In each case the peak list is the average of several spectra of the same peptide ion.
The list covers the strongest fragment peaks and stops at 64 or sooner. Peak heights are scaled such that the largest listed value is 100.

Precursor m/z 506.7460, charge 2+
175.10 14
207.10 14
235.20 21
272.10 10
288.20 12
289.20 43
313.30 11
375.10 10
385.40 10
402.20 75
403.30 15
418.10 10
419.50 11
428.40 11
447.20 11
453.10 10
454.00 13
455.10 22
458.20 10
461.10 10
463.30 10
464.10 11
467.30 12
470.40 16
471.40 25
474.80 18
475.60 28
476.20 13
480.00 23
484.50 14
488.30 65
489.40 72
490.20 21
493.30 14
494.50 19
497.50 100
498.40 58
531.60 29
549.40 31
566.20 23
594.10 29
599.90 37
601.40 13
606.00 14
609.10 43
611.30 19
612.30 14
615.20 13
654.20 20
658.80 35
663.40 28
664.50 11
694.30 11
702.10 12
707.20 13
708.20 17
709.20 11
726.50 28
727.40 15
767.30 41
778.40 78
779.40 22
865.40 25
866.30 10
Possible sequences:
1) FSDNFINR (prob. 0.99)
Modifications: none | Theoretical neutral mass: 1011.4774 Da | Matched intensity: 34% | Backbone bonds with an ion: 7 of 7
Peaks accounted for:
175.10 14 y1
207.10 14 a2
235.20 21 b2
272.10 10 none
288.20 12 none
289.20 43 y2
313.30 11 none
375.10 10 none
385.40 10 none
402.20 75 y3
403.30 15 y3 M+1
418.10 10 none
419.50 11 none
428.40 11 none
447.20 11 b4-NH3
453.10 10 none
454.00 13 none
455.10 22 none
458.20 10 none
461.10 10 none
463.30 10 none
464.10 11 none
467.30 12 none
470.40 16 none
471.40 25 none
474.80 18 none
475.60 28 none
476.20 13 none
480.00 23 none
484.50 14 none
488.30 65 none
489.40 72 none
490.20 21 none
493.30 14 none
494.50 19 none
497.50 100 prec-H2O++
498.40 58 none
531.60 29 none
549.40 31 y4
566.20 23 none
594.10 29 none
599.90 37 none
601.40 13 none
606.00 14 none
609.10 43 none
611.30 19 b5
612.30 14 none
615.20 13 none
654.20 20 none
658.80 35 none
663.40 28 y5
664.50 11 y5 M+1
694.30 11 none
702.10 12 none
707.20 13 none
708.20 17 none
709.20 11 none
726.50 28 none
727.40 15 none
767.30 41 none
778.40 78 y6
779.40 22 y6 M+1
865.40 25 y7
866.30 10 y7 M+1

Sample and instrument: Sample species: Schizosaccharomyces pombe. Peptide fragmentation: CID. Low-resolution MS/MS; allow 0.5 m/z on fragment masses.